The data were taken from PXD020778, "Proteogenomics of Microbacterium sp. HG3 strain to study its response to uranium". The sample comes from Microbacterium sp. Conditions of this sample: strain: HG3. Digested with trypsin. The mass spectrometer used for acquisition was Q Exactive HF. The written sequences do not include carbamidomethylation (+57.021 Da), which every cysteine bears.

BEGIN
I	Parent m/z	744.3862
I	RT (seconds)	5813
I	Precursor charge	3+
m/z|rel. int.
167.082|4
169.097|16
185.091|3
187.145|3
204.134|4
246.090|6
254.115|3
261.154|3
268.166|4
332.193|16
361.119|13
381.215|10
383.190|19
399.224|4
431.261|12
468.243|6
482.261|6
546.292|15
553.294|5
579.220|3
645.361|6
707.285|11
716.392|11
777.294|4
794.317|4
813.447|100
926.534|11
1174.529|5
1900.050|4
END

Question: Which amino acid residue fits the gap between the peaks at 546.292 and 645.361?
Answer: The gap is 99.069, which matches valine (V), residue mass 99.068.

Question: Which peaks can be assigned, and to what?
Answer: y2 +GK 204.13 | y3 +G 261.15 | y4 +A 332.19 | y5 +V 431.26 | y6 +D 546.29 | y7 +V 645.36 | y8 +A 716.39 | y9 +P 813.45 | y10 +L 926.53 | b2 +MN 246.09 | b3 +D 361.12 | b5 +FA 579.22 | b6 +Q 707.29 | b7 +S 794.32 | b7-NH3 777.29 | b11-H2O 1174.53 | SP-H2O internal 167.08 | PA internal 169.10 | SP internal 185.09 | PAV internal 268.17 | PAVD internal 383.19 | PSLT internal 399.22 | PAVDV internal 482.26

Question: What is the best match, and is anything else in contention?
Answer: MNDFAQSPSLTLLPAVDVAGGK, firm, 99%

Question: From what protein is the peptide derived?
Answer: 1-(5-phosphoribosyl)-5-[(5-phosphoribosylamino)methylideneamino] imidazole-4-carboxamide isomerase (hisA, A0A4Y4B3E9, Microbacterium maritypicum), residues 1 to 22.

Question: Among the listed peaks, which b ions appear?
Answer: b2, b3, b5, b6 and b7.

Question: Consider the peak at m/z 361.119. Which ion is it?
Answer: The peak at m/z 361.119 is assigned to b3, which represents the first 3 residues (MND), charge 1+.

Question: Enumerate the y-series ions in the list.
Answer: y2, y3, y4, y5, y6, y7, y8, y9 and y10.